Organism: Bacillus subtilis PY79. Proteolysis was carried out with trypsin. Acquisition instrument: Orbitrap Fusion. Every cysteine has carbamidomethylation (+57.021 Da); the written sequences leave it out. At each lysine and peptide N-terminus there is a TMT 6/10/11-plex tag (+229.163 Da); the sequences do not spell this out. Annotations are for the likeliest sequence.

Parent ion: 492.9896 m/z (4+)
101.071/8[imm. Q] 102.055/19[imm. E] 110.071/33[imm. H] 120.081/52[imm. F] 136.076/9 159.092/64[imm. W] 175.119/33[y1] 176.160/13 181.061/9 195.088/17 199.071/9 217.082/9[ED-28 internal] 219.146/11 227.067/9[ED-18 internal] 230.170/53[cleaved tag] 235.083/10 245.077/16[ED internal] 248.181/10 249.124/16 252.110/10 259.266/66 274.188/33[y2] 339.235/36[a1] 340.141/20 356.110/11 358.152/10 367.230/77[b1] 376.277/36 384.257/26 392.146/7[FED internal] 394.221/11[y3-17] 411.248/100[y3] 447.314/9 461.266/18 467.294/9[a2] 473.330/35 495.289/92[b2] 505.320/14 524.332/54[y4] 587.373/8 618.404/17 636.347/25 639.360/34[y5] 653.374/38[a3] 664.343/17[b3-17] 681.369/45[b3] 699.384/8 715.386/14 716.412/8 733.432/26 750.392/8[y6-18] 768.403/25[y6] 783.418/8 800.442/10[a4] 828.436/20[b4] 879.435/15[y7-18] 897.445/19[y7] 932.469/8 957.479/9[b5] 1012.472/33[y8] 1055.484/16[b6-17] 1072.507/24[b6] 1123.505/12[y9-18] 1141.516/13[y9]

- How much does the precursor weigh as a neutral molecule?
  1967.929 Da, i.e. (m/z − 1.00728) × 4.

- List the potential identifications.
  HQWFEDEEDIHVR - 99%

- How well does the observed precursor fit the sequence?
  The calculated m/z equals 492.9905; accordingly, the error equals -1.8 ppm.

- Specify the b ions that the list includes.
  b1, b2, b3, b4, b5 and b6.

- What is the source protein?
  Uncharacterized protein YtlQ (ytlQ, O34471), residues 81 to 93.

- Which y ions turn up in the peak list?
  y1, y2, y3, y4, y5, y6, y7, y8 and y9.